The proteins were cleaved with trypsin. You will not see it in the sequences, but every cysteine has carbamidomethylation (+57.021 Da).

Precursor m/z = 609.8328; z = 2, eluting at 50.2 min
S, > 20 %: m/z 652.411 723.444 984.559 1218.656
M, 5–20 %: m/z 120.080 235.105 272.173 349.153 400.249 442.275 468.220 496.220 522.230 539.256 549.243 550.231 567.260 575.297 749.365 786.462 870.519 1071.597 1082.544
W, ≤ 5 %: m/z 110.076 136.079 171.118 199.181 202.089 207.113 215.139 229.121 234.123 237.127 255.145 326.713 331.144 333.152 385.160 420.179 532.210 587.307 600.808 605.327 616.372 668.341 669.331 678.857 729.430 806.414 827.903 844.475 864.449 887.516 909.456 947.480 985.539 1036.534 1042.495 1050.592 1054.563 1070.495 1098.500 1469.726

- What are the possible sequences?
  FSNFAPLGIPR, firm, 99%

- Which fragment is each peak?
  652.411 y6, 723.444 y7, 984.559 y9, 1218.656 parent, 870.519 y8, 567.260 b5, 496.220 b4, 349.153 b3, 272.173 y2, 120.080 imm. F, 468.220 a4, 539.256 a5, 550.231 b5-NH3, 549.243 b5-H2O, 442.275 y4, 1071.597 y10, 235.105 b2, 333.152 int(NFA), 207.113 a2, 326.713 y6 2+, 947.480 b9, 1054.563 y10-NH3, 600.808 parent-H2O 2+, 255.145 y2-NH3, 331.144 b3-H2O

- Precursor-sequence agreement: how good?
  Error in ppm: -3.8 (calculated m/z 609.8351).

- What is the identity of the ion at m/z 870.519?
  m/z 870.519 represents y8, namely the last 8 residues (FAPLGIPR), charge 1+.

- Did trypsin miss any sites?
  None.

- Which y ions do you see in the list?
  y2, y4, y6, y7, y8, y9 and y10.